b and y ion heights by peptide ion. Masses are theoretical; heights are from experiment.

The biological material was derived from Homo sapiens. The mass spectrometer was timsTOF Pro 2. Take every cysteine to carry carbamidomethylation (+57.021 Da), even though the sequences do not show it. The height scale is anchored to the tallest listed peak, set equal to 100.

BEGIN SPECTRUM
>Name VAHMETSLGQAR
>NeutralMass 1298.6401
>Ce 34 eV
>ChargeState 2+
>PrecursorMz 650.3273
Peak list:
246.1561 , 13 (y2)
308.1717 , 50 (b3)
374.2146 , 7 (y3)
431.2361 , 44 (y4)
439.2122 , 24 (b4)
544.3202 , 24 (y5)
568.2548 , 31 (b5)
631.3522 , 50 (y6)
669.3025 , 20 (b6)
732.3999 , 66 (y7)
756.3345 , 10 (b7)
861.4424 , 92 (y8)
869.4186 , 6 (b8)
926.4400 , 7 (b9)
992.4830 , 100 (y9)
1054.4987 , 3 (b10)
1129.5419 , 22 (y10)
1200.5790 , 3 (y11)
END SPECTRUM

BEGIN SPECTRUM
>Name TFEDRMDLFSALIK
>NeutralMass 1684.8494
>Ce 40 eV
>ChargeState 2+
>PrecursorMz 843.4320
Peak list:
260.1969 , 44 (y2)
373.2809 , 47 (y3)
444.3181 , 100 (y4)
649.2940 , 14 (b5)
895.3615 , 14 (b7)
1155.5139 , 35 (b9)
1313.5830 , 36 (b11)
1426.6671 , 32 (b12)
END SPECTRUM

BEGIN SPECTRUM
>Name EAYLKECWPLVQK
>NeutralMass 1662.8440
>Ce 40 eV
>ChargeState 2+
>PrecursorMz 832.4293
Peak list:
275.1714 , 98 (y2)
364.1503 , 100 (b3)
374.2398 , 24 (y3)
477.2344 , 52 (b4)
584.3766 , 68 (y5)
605.3293 , 8 (b5)
734.3719 , 22 (b6)
770.4559 , 25 (y6)
894.4026 , 8 (b7)
930.4866 , 37 (y7)
1059.5292 , 26 (y8)
1080.4819 , 50 (b8)
1177.5347 , 8 (b9)
1187.6241 , 32 (y9)
1290.6188 , 8 (b10)
1517.7457 , 8 (b12)
END SPECTRUM

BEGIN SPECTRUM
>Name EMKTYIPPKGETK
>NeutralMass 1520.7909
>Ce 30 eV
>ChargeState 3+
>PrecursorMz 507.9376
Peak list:
378.7162 , 100 (y7²⁺)
434.2245 , 81 (y4)
490.2330 , 86 (b4)
562.3195 , 88 (y5)
659.3723 , 43 (y6)
756.4250 , 59 (y7)
1133.6201 , 21 (y10)
END SPECTRUM

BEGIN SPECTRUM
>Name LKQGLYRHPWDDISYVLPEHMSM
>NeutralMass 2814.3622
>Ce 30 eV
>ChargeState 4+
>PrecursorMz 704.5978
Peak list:
422.6882 , 49 (y7²⁺)
505.1898 , 49 (y4)
731.2851 , 100 (y6)
755.3835 , 39 (b12²⁺)
844.3692 , 29 (y7)
855.4415 , 15 (b14²⁺)
936.9732 , 99 (b15²⁺)
986.5074 , 65 (b16²⁺)
1043.0494 , 53 (b17²⁺)
END SPECTRUM

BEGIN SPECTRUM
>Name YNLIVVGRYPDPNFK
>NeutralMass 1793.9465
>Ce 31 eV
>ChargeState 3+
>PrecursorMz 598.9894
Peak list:
278.1135 , 26 (b2)
391.1976 , 58 (b3)
505.2769 , 66 (y4)
646.3433 , 100 (y11²⁺)
717.3566 , 29 (y6)
915.5411 , 32 (b8)
END SPECTRUM

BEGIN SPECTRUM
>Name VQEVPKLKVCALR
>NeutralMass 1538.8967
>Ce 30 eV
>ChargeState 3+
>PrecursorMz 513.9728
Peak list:
357.1768 , 31 (b3)
359.2401 , 61 (y3)
430.2628 , 38 (y7²⁺)
456.2453 , 8 (b4)
494.3102 , 65 (y8²⁺)
519.2708 , 41 (y4)
542.8366 , 100 (y9²⁺)
553.2980 , 10 (b5)
591.3392 , 19 (b10²⁺)
592.3708 , 42 (y10²⁺)
618.3392 , 57 (y5)
720.9214 , 31 (y12²⁺)
746.4341 , 51 (y6)
859.5182 , 26 (y7)
987.6132 , 45 (y8)
1084.6659 , 8 (y9)
1183.7344 , 17 (y10)
END SPECTRUM

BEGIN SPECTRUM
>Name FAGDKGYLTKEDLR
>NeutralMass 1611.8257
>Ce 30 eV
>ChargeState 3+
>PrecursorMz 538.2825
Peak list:
288.2030 , 71 (y2)
330.6874 , 11 (y5²⁺)
381.2112 , 15 (y6²⁺)
391.1612 , 13 (b4)
403.2299 , 22 (y3)
437.7533 , 14 (y7²⁺)
519.2562 , 9 (b5)
519.2849 , 14 (y8²⁺)
532.2725 , 100 (y4)
541.2875 , 4 (b10²⁺)
547.7957 , 12 (y9²⁺)
576.2776 , 10 (b6)
605.8088 , 9 (b11²⁺)
611.8431 , 23 (y10²⁺)
660.3675 , 26 (y5)
663.3223 , 4 (b12²⁺)
669.3566 , 11 (y11²⁺)
697.8674 , 25 (y12²⁺)
733.3859 , 12 (y13²⁺)
739.3409 , 16 (b7)
761.4152 , 33 (y6)
852.4250 , 8 (b8)
874.4993 , 18 (y7)
953.4727 , 6 (b9)
1037.5626 , 11 (y8)
1081.5676 , 2 (b10)
1094.5841 , 21 (y9)
END SPECTRUM